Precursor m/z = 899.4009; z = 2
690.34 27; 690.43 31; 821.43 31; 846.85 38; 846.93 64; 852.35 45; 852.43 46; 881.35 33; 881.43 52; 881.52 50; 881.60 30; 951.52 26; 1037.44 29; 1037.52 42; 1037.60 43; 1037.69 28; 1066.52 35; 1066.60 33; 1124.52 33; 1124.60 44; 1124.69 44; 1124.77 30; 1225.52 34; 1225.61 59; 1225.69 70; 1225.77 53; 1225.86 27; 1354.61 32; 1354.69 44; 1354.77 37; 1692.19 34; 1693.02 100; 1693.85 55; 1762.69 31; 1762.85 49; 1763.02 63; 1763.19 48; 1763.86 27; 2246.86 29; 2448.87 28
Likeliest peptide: MNVVETSSEMNSNVEK - strong, 90%
Formula: C71H120N20O30S2; Calculated monoisotopic mass: 1796.7921 Da; Mass error: -2.7 ppm; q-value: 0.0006; From protein: Small ribosomal subunit protein uS5 (rpsE, Q6MSP2); Stretches of unproven order: M1-V4, S8-E9, N11-K16
Fragment annotation: [(690.43, "y6"), (821.43, "y7"), (1037.60, "y9"), (1124.69, "y10"), (1225.69, "y11"), (1354.69, "y12")]

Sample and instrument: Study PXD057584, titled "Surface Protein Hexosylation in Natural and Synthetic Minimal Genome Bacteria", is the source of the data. The study's record names Mycoplasmoides genitalium G37 and Mycoplasma mycoides subsp. capri str. GM12. Sample details: strain: JCVI-Syn3A; material: membrane-enriched cell fraction; genotype: synthetic minimal genome; medium: SP4 medium with 3 mg/mL maltose; time: stationary phase; extract: trypsin/Lys-C digest, C18 cleanup. The protein sample was treated with trypsin for digestion. The instrument in this experiment was LTQ Orbitrap Velos Pro. Fragments were measured at unit resolution, so match them within 0.5 m/z.